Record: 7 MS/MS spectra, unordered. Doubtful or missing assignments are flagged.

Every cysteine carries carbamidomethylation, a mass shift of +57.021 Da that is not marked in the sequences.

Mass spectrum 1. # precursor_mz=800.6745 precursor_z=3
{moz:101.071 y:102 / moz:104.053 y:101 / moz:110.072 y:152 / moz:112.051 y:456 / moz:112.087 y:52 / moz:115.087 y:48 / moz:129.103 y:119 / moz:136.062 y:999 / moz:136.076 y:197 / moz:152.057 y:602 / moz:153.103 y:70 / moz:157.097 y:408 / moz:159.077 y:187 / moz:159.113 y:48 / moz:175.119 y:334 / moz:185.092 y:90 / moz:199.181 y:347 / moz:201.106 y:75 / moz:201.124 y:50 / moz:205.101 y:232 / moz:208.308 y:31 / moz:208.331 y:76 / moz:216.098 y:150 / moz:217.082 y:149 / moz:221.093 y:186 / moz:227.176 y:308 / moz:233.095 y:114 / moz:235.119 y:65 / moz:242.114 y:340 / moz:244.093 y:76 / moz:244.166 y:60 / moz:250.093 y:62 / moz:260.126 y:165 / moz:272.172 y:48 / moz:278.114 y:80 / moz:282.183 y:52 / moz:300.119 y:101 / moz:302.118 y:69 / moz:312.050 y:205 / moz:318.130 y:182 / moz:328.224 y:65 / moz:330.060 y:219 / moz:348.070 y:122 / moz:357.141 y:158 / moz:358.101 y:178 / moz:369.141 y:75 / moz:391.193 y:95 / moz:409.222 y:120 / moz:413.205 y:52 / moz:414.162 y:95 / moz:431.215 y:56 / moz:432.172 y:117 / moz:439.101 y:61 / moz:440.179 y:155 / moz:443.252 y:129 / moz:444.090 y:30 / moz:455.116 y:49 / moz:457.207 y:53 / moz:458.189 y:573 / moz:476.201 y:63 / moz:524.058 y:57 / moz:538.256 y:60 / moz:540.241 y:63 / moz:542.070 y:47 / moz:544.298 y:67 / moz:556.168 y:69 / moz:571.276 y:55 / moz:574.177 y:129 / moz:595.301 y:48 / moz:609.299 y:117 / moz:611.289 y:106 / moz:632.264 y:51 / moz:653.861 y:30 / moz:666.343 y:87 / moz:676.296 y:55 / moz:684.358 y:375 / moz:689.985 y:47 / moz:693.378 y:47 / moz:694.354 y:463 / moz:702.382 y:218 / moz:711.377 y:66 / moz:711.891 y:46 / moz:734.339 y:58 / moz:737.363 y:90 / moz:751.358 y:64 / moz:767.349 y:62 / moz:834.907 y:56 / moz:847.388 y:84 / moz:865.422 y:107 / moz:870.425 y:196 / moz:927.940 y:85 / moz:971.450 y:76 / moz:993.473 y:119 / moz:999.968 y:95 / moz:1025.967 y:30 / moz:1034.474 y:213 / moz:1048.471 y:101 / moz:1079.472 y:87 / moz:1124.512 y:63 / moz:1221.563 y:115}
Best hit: TMS[+79.9663]GSDAGRPHPMQQQAEYAR with an M+2 precursor [very likely]
Elemental formula: C94H149N32O36PS2
Peak assignments:
ion	m/z
y1	175.12
a2	205.10
y19-H3PO4^2	1034.47
Imm-Y	136.08
y15^2	870.43
Imm-H	110.07
y3	409.22
y8	993.47
y5	609.30
y10	1221.56
b2	233.10
y7	865.42
y10^2	611.29
Imm-Q	101.07
Imm-M	104.05
y18^2	999.97
y6	737.36
b11-H3PO4	1079.47
y16^2	927.94
internal-DAG	244.09
y17^2	971.45
b3-H3PO4	302.12
b11-H3PO4^2	540.24
y9	1124.51
precursor-H3PO4^3	767.35
b4-H2O	439.10
y4	538.26
y14^2	834.91
internal-QQAE	457.21
Imm-R-NH3	112.09

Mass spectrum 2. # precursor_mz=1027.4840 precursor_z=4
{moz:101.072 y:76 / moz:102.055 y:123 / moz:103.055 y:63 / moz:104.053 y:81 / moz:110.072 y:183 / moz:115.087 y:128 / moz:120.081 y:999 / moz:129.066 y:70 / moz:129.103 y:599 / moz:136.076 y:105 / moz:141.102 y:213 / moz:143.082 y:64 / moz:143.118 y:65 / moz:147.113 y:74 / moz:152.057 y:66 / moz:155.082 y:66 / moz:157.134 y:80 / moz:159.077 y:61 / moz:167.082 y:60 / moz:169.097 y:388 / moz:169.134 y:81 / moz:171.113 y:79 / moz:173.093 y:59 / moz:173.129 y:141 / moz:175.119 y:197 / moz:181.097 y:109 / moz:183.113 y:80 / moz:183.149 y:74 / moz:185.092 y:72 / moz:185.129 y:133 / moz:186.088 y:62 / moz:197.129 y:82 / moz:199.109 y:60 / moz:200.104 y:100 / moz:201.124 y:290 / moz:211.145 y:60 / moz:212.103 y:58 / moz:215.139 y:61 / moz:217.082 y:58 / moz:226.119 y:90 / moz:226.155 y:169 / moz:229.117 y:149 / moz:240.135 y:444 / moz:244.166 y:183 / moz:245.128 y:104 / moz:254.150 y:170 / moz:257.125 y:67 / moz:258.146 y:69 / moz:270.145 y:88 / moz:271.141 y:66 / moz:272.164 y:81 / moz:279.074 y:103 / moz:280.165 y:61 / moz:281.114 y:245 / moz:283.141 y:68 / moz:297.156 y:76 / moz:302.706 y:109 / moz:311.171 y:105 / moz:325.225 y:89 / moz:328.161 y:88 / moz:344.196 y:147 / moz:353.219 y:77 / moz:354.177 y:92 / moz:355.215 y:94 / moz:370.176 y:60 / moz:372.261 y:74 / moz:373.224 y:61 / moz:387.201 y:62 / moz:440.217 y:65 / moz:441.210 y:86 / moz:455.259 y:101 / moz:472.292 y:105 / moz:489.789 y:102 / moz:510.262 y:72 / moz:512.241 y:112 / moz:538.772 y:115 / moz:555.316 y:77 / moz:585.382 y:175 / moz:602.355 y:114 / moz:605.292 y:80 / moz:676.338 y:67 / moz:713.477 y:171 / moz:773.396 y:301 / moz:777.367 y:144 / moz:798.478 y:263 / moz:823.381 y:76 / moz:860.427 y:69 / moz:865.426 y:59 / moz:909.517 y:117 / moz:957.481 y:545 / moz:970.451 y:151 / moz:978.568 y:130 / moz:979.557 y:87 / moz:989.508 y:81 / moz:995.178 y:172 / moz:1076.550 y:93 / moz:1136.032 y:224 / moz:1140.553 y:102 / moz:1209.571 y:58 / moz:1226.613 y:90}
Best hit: KGASMFGSGFGLSLSEPAAAETKDEAMESAAPT[+79.9663]PVTEKPK with an M+2 precursor [very likely]
Elemental formula: C174H279N44O64PS2
Peak assignments:
ion	m/z
b3-H2O^2	120.08
y1-H2O	129.10
b3-NH3	240.14
b2-NH3	169.10
y7	798.48
y2	244.17
y2-H2O	226.16
b10	970.45
b5-H2O^2	229.12
b4	344.20
y9-H3PO4	978.57
Imm-E	102.06
y9^2	538.77
y5	602.36
internal-PAAA	311.17
b12	1140.55
y9-H3PO4^2	489.79
y9	1076.55
Imm-M	104.05
b13-H2O^2	605.29
internal-PVTEK	555.32
b9	823.38
y3	372.26
y1	147.11
internal-GLS	258.15
internal-PAAAE	440.22
b13-H2O	1209.57

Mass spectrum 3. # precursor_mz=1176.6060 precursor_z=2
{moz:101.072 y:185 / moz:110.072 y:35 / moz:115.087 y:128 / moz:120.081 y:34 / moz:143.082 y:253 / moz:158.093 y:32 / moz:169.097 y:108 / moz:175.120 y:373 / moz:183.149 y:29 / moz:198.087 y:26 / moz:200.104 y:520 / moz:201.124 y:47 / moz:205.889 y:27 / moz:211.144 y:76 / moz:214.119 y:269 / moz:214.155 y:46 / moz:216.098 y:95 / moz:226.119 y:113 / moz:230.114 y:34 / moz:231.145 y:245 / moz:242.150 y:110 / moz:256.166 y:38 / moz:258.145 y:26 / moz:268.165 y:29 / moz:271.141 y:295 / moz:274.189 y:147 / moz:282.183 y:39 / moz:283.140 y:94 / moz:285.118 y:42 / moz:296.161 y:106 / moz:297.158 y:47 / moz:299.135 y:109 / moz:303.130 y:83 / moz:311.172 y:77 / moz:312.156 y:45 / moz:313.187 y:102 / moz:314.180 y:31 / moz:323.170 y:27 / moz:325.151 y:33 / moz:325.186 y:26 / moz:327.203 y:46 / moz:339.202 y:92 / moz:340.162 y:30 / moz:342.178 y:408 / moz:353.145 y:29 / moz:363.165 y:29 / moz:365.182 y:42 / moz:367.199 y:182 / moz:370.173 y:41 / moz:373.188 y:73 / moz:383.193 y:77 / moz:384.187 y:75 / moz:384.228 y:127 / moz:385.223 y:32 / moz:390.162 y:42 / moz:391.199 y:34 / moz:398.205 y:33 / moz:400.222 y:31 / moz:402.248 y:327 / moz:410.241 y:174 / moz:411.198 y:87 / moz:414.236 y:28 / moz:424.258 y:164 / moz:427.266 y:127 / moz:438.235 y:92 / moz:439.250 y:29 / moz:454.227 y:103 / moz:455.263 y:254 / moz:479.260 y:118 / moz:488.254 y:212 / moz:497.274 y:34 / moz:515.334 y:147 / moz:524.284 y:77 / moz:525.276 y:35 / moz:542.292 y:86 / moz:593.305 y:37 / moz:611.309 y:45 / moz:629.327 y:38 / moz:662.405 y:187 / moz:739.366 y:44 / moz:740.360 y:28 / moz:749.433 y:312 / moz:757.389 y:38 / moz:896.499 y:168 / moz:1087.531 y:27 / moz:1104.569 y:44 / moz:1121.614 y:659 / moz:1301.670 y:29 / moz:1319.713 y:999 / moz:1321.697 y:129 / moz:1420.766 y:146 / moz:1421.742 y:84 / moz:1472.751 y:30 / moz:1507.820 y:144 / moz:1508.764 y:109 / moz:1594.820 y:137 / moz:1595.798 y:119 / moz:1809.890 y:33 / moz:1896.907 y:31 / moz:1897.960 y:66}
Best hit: AAAQLSSQSSTPTPQFSFIQVR with an M+1 precursor [near certain]
Elemental formula: C103H163N29O34
Peak assignments:
ion	m/z
y11	1319.71
y9	1121.61
internal-AQ	200.10
b4	342.18
y1	175.12
y3	402.25
y6	749.43
internal-AAQ	271.14
b3	214.12
b5	455.26
b2	143.08
y5	662.41
Imm-Q	101.07
y7	896.50
y2	274.19
y4	515.33
y12	1420.77
y14	1594.82
a2	115.09
internal-AAQL	384.23
a5	427.27
internal-PQ	226.12
internal-QL	242.15
internal-PTP	296.16
internal-AQL	313.19
internal-SQ	216.10
b5-NH3	438.24
b6	542.29
internal-SSQ	303.13
b6-H2O	524.28
internal-PQF	373.19
internal-LS	201.12
internal-QL-CO	214.16
b7-H2O	611.31
b8-H2O	739.37
internal-SSQ-H2O	285.12
internal-SSQS	390.16
b8	757.39
b7	629.33
b6-NH3	525.28
Imm-F	120.08
b4-NH3	325.15
y1-NH3	158.09
y3-NH3	385.22
internal-AQLS	400.22
internal-QFS	363.17
b8-NH3	740.36
internal-SQ-H2O	198.09

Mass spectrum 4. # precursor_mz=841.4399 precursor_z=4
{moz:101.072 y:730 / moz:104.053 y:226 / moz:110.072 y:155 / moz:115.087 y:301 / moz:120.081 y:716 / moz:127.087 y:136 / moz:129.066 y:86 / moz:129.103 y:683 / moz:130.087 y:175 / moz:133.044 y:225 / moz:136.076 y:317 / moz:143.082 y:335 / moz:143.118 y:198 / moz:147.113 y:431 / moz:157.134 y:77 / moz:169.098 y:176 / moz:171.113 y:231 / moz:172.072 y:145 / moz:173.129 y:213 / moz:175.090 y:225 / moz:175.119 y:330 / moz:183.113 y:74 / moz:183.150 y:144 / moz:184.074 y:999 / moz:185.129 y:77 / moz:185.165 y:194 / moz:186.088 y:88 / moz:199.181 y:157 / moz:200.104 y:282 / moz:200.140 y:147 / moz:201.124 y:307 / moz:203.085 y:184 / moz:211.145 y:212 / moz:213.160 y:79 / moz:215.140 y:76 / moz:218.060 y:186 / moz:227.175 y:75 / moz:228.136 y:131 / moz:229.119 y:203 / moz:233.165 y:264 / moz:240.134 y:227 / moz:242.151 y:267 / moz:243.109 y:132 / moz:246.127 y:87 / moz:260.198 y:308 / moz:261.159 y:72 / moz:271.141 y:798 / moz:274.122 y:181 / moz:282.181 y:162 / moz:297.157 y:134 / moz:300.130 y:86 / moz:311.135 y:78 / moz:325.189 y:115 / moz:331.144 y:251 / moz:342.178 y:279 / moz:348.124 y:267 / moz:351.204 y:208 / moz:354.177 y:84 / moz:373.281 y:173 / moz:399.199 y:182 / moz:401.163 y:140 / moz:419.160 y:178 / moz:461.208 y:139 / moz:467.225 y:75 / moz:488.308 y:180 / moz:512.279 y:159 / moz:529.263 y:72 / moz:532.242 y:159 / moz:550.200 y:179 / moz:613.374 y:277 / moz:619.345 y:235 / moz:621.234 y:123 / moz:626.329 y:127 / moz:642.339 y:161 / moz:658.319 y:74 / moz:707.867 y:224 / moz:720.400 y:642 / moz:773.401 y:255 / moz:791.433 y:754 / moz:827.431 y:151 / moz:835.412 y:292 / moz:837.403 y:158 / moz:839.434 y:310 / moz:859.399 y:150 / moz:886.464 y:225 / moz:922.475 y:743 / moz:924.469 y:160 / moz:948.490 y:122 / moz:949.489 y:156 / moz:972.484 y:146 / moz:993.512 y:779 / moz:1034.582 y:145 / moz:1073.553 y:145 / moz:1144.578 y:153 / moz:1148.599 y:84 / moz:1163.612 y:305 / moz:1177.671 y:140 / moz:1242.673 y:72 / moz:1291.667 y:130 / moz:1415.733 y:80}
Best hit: AAQAGLNFIKLDGDIGCLVNGAGLAMATMDIIK with an M+1 precursor [likely] / AAQAGLNFIKLDGDIGCLVN[+0.9840]GAGLAMATMDIIK [long shot]
Either deamidation, or the instrument picked a heavier isotope.
Peak assignments (best match):
ion	m/z
b3	271.14
y9	993.51
y7	791.43
y8	922.48
Imm-Q	101.07
Imm-F	120.08
y1-H2O	129.10
y6	720.40
y1	147.11
b2	143.08
y2	260.20
y11	1163.61
a2	115.09
b4	342.18
internal-AGL	242.15
internal-TMD	348.12
b8	773.40
internal-IGC	331.14
y5	619.35
Imm-M	104.05
Imm-C(cam)	133.04
b9	886.46
b14^2	707.87
b5	399.20
internal-AMA	274.12
y4	488.31
internal-ATMD	419.16
y1-NH3	130.09
y3	373.28
b6	512.28
internal-TMDI	461.21
internal-NGA	243.11
y13	1291.67
b7	626.33
internal-GAG	186.09
internal-NGAG	300.13
b12	1242.67

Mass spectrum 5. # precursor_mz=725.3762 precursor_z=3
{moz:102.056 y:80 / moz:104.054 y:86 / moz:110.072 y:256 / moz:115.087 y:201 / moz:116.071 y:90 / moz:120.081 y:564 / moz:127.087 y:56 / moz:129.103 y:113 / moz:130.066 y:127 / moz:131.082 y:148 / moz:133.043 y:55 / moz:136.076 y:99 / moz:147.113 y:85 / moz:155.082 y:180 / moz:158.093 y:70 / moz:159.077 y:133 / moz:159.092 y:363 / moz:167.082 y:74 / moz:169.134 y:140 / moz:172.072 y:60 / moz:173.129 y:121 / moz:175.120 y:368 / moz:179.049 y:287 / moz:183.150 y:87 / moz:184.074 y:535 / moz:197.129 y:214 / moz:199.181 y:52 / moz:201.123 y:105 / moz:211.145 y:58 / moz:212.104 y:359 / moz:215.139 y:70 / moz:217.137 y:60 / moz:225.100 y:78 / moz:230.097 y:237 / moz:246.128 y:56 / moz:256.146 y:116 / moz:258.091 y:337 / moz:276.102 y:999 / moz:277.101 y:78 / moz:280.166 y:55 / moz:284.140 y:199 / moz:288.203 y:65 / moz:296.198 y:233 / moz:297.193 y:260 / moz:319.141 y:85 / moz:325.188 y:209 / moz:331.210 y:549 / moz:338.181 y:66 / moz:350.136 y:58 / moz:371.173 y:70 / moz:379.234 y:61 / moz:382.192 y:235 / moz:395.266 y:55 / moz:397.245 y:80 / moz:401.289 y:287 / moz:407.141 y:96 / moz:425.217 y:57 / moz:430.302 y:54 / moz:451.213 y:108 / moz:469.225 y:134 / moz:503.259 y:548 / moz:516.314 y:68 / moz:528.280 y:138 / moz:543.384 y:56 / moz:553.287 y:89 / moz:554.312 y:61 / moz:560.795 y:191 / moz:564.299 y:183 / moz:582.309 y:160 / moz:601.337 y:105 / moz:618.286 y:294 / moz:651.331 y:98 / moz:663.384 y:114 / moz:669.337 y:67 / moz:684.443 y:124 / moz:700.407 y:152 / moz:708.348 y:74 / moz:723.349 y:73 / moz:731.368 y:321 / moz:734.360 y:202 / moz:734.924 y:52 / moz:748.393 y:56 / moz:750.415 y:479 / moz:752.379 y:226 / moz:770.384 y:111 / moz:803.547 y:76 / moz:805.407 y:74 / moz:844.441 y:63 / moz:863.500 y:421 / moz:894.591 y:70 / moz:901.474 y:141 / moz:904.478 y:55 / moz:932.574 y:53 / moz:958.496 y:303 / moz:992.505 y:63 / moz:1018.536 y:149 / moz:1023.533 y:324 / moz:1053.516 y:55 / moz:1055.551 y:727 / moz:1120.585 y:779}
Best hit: MLHSLSTPWPCLSFDIIR with an M+1 precursor [near certain]
Elemental formula: C99H153N25O26S2
Peak assignments:
ion	m/z
y9	1120.59
Imm-F	120.08
y8-H2O^2	503.26
y6	750.42
y7	863.50
y1	175.12
Imm-W	159.09
y8	1023.53
y3	401.29
Imm-H	110.07
b3	382.19
b7-H2O	752.38
y9^2	560.80
b5-H2O	564.30
b5	582.31
b4	469.23
y5	663.38
b7	770.38
b4-H2O	451.21
b6-H2O	651.33
Imm-M	104.05
y1-NH3	158.09
internal-PCL	371.17
y4	516.31
b6	669.34
internal-LHS	338.18
y2	288.20
y14-NH3^2	844.44
a5	554.31
a2	217.14
internal-SFD	350.14
b8-H2O^2	425.22
Imm-C(cam)	133.04
b9	1053.52

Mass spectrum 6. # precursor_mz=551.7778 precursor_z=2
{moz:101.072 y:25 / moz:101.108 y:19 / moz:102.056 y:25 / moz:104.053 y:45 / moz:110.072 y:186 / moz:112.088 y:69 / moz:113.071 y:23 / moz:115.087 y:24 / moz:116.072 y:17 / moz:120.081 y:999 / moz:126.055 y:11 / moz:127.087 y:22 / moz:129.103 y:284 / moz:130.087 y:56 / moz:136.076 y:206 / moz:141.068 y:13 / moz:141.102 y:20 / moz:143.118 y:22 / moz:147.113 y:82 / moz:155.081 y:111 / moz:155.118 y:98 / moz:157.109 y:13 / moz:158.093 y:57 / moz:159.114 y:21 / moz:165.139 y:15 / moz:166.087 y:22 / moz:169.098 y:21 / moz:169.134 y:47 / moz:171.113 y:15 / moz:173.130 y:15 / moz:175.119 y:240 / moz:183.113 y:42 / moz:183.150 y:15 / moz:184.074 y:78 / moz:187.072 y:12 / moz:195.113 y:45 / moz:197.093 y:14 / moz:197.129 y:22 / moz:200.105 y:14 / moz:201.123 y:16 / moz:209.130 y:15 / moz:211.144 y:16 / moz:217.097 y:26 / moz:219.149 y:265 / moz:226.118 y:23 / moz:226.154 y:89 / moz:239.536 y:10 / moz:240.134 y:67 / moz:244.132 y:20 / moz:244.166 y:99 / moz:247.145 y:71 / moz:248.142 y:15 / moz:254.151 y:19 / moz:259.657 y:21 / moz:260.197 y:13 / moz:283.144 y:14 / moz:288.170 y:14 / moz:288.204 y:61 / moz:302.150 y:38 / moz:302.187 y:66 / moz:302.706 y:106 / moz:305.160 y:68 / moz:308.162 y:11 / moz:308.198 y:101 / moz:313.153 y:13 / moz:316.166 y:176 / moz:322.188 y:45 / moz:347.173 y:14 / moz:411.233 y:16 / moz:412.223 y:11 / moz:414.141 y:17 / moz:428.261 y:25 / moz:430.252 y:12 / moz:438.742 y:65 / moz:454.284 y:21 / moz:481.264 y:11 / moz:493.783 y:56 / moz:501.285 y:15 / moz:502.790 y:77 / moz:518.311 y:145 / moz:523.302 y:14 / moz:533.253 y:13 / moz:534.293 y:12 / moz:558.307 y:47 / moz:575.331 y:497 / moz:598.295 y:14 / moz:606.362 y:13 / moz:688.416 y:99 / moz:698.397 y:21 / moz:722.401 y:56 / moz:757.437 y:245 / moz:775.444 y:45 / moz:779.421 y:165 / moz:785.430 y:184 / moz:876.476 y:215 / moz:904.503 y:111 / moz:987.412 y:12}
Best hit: VFS[+79.9663]IGPVFR with an M+1 precursor [near certain]
Elemental formula: C50H77N12O14P
Peak assignments:
ion	m/z
Imm-F	120.08
y5	575.33
a2	219.15
y7-H3PO4	757.44
y1	175.12
b3-H3PO4	316.17
y4	518.31
y8-H3PO4	904.50
internal-GP	155.08
y6	688.42
b2	247.15
Imm-R-NH3	112.09
y2-NH3	305.16
y1-NH3	158.09
y5-NH3	558.31
internal-PV-CO	169.13
y2	322.19
internal-PV	197.13
internal-GP-CO	127.09
internal-IG-CO	143.12
y4^2	259.66
internal-GPV	254.15
b3	414.14
internal-IG	171.11
y4-NH3	501.29
y5^2	288.17
y1-H2O	157.11

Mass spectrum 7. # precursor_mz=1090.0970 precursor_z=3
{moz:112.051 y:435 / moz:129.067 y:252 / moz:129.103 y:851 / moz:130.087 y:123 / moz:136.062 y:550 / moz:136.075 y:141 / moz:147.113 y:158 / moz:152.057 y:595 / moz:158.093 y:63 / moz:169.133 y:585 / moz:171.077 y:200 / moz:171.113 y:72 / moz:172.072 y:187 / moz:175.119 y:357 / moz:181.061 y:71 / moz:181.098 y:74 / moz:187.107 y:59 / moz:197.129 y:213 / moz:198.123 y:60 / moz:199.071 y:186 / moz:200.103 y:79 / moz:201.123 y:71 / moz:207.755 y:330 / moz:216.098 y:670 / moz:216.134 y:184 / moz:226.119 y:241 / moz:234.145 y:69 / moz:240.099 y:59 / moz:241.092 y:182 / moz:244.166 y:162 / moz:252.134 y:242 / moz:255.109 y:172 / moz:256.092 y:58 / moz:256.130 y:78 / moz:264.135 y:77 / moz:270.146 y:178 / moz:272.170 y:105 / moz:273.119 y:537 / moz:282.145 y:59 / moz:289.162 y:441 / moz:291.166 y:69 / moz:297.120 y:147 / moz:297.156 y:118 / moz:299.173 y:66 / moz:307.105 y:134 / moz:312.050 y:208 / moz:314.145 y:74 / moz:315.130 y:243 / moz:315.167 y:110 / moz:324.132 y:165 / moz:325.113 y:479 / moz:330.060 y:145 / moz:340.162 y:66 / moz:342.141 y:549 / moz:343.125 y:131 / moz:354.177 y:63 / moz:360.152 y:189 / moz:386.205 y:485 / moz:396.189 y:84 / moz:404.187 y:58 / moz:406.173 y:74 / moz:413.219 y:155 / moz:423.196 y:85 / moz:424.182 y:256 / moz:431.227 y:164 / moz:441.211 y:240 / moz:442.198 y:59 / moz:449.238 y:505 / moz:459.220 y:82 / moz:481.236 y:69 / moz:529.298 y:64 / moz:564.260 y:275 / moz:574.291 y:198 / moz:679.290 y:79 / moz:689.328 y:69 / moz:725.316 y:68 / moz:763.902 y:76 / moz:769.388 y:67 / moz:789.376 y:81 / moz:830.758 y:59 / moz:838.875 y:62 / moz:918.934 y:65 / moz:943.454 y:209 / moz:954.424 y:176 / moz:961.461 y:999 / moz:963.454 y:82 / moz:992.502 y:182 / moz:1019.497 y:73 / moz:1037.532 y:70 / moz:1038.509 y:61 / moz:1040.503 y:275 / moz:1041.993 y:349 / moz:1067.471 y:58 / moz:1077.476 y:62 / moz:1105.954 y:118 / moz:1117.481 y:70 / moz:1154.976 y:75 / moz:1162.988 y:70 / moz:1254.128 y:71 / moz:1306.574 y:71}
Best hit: TNGSVSSLNGMDYSGS[+79.9663]EDES[+79.9663]KPGKDDGTGSK with an M+2 precursor [long shot] / TNGSVSS[+79.9663]LNGMDYSGSEDES[+79.9663]KPGKDDGTGSK with an M+2 precursor [long shot] / TNGSVSS[+79.9663]LNGMDYSGS[+79.9663]EDESKPGKDDGTGSK with an M+2 precursor [long shot] / TNGSVSS[+79.9663]LNGMDYS[+79.9663]GSEDESKPGKDDGTGSK with an M+2 precursor [long shot]
Same sequence; the site is what is uncertain.
Peak assignments (best match):
ion	m/z
y10	961.46
y1-H2O	129.10
b2	216.10
b4-H2O	342.14
b3	273.12
y5	449.24
y6	564.26
b5-H2O	441.21
y10-H2O	943.45
b4	360.15
b2-NH3	199.07
y2-H2O	216.13
b3-H2O	255.11
y5-H2O	431.23
y1	147.11
Imm-Y	136.08
b4-NH3	343.13
y1-NH3	130.09
internal-SLN-H2O	297.16
internal-SLN	315.17
b5	459.22
y8-H2O	789.38
y7	679.29
y2	234.15
y3	291.17
y10^2	481.24
b5-NH3	442.20
b3-NH3	256.09

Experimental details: The sample analysed here came from Neurospora crassa. Digest: trypsin. Acquisition instrument: Q Exactive.